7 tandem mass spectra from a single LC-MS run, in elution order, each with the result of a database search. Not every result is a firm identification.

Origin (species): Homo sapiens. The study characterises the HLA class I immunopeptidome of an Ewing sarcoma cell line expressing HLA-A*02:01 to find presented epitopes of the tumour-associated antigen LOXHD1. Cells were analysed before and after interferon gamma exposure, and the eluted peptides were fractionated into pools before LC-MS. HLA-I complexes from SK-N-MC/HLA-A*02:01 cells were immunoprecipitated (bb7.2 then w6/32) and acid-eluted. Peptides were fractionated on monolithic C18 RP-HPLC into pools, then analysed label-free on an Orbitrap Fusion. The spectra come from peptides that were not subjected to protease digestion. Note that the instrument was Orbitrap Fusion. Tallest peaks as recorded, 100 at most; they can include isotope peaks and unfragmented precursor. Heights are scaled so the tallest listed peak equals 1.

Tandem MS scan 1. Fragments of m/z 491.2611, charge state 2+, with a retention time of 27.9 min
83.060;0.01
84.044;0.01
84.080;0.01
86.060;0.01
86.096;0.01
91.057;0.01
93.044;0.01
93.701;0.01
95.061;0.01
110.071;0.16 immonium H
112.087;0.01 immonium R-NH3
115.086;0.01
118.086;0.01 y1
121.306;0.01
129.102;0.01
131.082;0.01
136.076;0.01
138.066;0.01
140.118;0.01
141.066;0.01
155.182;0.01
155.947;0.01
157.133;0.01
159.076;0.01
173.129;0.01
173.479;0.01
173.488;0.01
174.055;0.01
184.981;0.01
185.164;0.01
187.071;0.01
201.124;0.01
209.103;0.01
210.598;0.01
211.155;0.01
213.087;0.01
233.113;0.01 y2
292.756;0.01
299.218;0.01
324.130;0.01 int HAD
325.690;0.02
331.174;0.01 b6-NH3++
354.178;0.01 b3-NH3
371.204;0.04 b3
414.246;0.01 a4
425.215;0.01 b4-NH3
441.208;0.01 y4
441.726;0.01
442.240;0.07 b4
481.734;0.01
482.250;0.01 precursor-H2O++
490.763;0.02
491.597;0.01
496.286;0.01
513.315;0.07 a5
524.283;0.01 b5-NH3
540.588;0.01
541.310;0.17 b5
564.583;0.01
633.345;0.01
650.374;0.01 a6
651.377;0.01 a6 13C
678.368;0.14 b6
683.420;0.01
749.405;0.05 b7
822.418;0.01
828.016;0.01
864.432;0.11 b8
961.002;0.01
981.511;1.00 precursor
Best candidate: RVDAVHADV
ID confidence: very high, 99%
Molecular formula: C41H68N14O14 | Precursor error: +3.8 ppm

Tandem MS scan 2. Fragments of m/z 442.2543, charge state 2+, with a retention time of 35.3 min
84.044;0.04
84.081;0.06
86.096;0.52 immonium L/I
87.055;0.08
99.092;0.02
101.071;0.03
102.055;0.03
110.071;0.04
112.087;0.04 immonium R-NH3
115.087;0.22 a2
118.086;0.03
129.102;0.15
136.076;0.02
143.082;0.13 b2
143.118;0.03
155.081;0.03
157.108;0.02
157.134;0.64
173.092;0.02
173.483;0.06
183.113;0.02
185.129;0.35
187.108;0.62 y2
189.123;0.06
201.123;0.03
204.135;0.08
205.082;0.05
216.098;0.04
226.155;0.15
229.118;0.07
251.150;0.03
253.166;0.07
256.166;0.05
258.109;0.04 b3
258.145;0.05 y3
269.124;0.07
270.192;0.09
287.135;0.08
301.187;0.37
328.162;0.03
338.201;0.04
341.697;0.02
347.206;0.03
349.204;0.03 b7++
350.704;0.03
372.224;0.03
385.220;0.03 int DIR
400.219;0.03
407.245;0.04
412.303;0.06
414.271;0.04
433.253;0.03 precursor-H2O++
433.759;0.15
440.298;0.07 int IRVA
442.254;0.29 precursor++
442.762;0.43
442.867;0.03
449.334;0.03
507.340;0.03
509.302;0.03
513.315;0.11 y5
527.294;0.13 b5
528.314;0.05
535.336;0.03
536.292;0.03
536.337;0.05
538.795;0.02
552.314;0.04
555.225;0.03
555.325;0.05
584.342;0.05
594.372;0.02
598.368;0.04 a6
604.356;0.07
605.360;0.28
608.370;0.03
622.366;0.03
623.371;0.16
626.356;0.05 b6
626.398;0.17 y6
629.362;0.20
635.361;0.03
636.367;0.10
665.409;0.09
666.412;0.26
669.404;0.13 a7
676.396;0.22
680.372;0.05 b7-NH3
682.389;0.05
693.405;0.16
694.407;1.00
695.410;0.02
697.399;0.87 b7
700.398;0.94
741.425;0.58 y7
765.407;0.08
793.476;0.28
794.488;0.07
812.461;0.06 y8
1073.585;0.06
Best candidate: AADIRVAPA
ID confidence: very high, 99%
Molecular formula: C38H66N12O12 | Precursor error: +2.0 ppm

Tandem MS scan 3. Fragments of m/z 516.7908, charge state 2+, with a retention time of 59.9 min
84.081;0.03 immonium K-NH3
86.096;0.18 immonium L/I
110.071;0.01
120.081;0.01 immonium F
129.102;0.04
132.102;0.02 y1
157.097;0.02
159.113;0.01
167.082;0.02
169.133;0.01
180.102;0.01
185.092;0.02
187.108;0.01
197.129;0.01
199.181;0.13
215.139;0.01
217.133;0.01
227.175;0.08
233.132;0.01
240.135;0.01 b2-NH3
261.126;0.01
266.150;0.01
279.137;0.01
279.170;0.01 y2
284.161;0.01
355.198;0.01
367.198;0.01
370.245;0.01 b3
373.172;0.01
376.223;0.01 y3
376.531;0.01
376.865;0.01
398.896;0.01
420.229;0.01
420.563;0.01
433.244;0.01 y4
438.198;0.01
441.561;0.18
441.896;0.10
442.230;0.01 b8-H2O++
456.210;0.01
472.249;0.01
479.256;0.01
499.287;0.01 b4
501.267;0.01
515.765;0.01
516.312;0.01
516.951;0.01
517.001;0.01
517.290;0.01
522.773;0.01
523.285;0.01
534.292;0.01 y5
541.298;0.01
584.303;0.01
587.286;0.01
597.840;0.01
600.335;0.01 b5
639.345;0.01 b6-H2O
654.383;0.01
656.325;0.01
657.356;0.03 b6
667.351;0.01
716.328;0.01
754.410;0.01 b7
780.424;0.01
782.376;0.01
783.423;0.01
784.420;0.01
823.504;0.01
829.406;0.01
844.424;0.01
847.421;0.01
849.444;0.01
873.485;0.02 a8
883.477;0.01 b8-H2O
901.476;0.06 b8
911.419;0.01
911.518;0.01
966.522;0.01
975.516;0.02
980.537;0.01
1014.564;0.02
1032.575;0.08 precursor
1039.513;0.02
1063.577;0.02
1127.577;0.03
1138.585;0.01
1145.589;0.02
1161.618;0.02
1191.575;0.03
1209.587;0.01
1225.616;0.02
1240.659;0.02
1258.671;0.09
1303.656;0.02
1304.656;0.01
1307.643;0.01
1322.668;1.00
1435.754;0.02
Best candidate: KQIETGPFL
ID confidence: moderate, 80%

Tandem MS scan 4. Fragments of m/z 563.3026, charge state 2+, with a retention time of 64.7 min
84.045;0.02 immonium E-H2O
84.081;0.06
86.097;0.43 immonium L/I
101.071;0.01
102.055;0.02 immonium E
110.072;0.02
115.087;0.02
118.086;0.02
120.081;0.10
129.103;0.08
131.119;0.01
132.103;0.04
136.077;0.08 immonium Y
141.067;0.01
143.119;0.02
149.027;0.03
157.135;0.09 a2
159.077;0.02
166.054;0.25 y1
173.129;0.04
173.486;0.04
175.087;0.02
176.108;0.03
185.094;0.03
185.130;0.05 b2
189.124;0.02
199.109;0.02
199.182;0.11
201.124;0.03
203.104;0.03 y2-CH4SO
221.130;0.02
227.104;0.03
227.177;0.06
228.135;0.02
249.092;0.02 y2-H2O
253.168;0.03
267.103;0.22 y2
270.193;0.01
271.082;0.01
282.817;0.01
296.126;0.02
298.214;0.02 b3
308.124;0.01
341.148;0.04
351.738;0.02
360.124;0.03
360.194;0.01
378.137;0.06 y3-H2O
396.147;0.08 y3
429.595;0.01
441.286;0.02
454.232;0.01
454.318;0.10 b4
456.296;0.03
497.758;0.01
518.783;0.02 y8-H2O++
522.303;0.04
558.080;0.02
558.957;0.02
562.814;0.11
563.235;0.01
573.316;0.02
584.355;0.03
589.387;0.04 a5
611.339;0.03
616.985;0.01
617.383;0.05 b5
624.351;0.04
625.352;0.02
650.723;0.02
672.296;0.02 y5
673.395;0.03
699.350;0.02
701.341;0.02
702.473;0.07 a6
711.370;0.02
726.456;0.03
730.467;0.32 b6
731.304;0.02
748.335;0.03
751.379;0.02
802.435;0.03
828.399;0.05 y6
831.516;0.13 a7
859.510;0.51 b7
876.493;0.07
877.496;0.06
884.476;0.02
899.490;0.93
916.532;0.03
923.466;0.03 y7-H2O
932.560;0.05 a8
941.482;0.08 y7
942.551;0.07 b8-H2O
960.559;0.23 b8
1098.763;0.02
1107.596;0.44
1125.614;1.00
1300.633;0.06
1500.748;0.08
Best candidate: ALIRYLETM[Oxidation]
ID confidence: very high, 99%
Molecular formula: C50H84N12O15S | Precursor error: +0.6 ppm

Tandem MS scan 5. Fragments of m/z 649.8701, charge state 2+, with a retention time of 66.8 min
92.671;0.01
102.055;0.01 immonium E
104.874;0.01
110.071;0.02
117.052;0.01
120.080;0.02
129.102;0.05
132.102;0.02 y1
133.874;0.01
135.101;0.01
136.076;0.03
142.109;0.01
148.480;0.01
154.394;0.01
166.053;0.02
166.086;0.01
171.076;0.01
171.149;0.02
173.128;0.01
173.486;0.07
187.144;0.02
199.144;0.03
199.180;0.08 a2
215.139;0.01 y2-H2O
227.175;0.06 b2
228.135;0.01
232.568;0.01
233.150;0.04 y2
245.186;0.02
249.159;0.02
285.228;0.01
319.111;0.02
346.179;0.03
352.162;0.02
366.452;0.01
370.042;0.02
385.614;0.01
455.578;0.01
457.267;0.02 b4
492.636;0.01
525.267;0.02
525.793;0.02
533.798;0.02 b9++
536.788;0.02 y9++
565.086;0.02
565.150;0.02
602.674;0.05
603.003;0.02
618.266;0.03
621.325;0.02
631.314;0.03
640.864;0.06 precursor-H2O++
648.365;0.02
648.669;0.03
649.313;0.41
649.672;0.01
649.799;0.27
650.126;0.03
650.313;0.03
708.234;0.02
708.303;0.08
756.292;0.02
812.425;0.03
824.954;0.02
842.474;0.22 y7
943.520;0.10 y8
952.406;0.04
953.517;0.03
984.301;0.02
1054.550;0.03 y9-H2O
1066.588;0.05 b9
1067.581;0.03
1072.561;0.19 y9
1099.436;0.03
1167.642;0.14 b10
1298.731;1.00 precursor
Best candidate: ILETPDRQLTL
ID confidence: very high, 99%
Molecular formula: C57H99N15O19 | Precursor error: +1.1 ppm

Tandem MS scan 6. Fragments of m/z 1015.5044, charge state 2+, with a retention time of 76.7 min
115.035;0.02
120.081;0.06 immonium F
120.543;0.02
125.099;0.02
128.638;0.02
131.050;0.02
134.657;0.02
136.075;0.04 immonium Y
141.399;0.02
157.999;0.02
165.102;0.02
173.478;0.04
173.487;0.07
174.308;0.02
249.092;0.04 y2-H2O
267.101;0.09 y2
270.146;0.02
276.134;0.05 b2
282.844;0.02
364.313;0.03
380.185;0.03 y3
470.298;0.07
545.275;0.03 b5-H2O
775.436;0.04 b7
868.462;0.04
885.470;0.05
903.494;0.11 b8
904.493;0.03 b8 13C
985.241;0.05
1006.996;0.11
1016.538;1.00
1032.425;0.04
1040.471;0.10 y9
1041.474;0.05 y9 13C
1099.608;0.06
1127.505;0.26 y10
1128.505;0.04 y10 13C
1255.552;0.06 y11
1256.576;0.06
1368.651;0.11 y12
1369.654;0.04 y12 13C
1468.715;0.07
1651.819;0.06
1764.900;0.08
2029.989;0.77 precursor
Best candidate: FQSTVVLQSPQQSGYIM[Oxidation]T
ID confidence: high, 90%
Molecular formula: C89H140N22O30S | Precursor error: +5.7 ppm

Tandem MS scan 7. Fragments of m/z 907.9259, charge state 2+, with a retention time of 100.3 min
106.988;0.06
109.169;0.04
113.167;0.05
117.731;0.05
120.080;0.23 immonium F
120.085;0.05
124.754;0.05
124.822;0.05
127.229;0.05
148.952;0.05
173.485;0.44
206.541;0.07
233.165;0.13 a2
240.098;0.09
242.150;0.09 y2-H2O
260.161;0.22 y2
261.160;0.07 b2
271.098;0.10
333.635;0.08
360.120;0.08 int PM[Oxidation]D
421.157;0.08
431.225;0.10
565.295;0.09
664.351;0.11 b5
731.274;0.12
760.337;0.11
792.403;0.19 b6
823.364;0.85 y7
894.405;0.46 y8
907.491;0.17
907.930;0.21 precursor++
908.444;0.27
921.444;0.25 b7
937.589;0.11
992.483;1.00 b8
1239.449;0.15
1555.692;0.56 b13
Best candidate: FIFQQQEAPM[Oxidation]DGFQL
ID confidence: high, 90%
Molecular formula: C83H119N19O25S | Precursor error: +1.5 ppm